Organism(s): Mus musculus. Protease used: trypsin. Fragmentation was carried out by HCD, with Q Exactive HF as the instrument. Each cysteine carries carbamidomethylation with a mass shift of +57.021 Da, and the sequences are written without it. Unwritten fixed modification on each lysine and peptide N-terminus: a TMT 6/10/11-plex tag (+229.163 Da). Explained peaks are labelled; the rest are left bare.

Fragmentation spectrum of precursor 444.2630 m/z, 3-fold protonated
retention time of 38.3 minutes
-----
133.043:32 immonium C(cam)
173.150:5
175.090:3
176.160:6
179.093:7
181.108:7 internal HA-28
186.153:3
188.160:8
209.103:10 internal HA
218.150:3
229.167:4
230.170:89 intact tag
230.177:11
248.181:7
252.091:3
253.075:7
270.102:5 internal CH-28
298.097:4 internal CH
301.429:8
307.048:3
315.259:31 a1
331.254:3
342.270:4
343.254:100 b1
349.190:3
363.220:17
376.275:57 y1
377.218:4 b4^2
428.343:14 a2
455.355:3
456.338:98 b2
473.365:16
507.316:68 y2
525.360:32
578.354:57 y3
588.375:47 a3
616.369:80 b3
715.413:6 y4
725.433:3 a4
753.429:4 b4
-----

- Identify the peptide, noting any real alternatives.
  LLCHAMK
ID confidence: high

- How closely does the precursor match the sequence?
  The theoretical value, m/z 444.2628, yields a relative error of +0.4 ppm.

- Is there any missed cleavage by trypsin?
  Count: 0.

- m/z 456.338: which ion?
  The peak at m/z 456.338 belongs to b2, i.e. the first 2 residues (LL), charge 1+.